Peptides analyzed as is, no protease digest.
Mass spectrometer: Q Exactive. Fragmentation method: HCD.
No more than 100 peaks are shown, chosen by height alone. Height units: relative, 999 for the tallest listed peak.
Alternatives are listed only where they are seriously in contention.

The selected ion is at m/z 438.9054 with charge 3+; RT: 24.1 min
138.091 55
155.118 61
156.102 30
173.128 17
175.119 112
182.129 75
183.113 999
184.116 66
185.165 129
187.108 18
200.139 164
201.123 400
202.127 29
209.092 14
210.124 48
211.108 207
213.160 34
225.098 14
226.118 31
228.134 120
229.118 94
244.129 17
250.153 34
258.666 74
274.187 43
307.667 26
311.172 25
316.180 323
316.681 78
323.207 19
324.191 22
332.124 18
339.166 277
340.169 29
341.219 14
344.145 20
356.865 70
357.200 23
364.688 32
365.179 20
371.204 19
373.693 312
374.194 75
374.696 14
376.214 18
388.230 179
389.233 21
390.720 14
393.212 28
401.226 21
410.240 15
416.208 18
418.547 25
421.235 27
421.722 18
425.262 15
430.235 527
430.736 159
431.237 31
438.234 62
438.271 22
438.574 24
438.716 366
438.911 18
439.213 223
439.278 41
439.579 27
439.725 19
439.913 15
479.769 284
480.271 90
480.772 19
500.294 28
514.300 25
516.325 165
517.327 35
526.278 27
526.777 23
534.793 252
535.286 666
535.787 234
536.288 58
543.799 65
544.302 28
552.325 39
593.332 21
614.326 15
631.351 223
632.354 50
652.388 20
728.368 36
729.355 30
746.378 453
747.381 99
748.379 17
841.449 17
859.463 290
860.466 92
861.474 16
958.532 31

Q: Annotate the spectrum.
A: 175.119 (y1); 274.187 (y2); 388.230 (y3); 516.325 (y4); 258.666 (y4++); 631.351 (y5); 316.180 (y5++); 746.378 (y6); 373.693 (y6++); 859.463 (y7); 430.235 (y7++); 958.532 (y8); 479.769 (y8++); 543.799 (y9++); 593.332 (y10++); 229.118 (b2); 371.204 (y3-NH3); 250.153 (y4-NH3++); 614.326 (y5-NH3); 307.667 (y5-NH3++); 728.368 (y6-H2O); 729.355 (y6-NH3); 364.688 (y6-H2O++); 365.179 (y6-NH3++); 841.449 (y7-H2O); 421.722 (y7-NH3++); 534.793 (y9-H2O++); 535.286 (y9-NH3++); 211.108 (b2-H2O); 339.166 (b3-H2O); 201.123 (a2); 185.165 (int(VL-CO)); 200.139 (int(VQ-CO)); 213.160 (int(VL)); 228.134 (int(VQ)); 244.129 (int(DK)); 341.219 (int(QVL)); 344.145 (int(LDD)); 202.127 (a2 13C); 316.681 (y5++ 13C); 340.169 (b3-H2O 13C); 374.194 (y6++ 13C); 374.696 (y6++ 13C2); 389.233 (y3 13C); 430.736 (y7++ 13C); 431.237 (y7++ 13C2); 480.271 (y8++ 13C); 480.772 (y8++ 13C2); 517.327 (y4 13C); 535.787 (y9-NH3++ 13C); 536.288 (y9-NH3++ 13C2); 544.302 (y9++ 13C); 632.354 (y5 13C); 747.381 (y6 13C); 748.379 (y6 13C2); 860.466 (y7 13C); 861.474 (y7 13C2)

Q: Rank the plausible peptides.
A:
  EVQVLDDKNVR 99%

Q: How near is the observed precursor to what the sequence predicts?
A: Theoretical m/z 438.9053; mass error +0.3 ppm.

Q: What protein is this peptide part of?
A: Cilia- and flagella-associated protein 20 (CFAP20, Q9Y6A4), residues 90 to 100.

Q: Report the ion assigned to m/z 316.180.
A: The annotation at m/z 316.180 is y5++, which stands for the last 5 residues (DKNVR), charge 2+.